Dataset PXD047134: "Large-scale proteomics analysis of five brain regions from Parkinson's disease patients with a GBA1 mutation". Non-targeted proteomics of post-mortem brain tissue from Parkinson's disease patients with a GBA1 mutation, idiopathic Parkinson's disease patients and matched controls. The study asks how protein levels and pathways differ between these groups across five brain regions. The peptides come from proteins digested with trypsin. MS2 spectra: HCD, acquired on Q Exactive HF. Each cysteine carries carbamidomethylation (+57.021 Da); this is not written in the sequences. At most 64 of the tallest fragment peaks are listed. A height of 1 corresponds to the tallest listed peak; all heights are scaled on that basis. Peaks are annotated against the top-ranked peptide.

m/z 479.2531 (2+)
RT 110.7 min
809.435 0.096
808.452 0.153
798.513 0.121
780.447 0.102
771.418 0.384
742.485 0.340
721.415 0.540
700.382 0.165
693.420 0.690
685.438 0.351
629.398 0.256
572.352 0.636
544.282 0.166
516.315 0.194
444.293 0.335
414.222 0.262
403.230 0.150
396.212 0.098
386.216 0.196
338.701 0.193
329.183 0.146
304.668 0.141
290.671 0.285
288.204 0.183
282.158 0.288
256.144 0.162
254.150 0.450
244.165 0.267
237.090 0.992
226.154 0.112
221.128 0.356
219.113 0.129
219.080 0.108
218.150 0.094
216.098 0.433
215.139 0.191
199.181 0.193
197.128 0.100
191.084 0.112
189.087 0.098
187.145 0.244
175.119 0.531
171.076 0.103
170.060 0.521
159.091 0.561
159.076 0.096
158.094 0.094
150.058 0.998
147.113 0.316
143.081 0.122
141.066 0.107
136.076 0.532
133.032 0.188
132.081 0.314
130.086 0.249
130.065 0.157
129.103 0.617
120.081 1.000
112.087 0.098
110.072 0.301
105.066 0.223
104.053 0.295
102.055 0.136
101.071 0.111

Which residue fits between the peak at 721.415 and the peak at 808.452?
The peaks are 87.037 apart, matching serine (S) with residue mass 87.032.

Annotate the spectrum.
150.058 [y1], 237.090 [y2], 544.282 [y5], 700.382 [y6], 771.418 [y7], 386.216 [y7(2+)], 414.222 [b3], 256.144 [b4(2+)], 304.668 [b5(2+)], 721.415 [b6], 808.452 [b7], 219.080 [y2-H2O], 396.212 [b3-H2O], 693.420 [a6], 780.447 [a7], 104.053 [imm(M)], 112.087 [imm(R-NH3)], 159.091 [imm(W)]

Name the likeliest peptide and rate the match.
  WARPPISM [very high]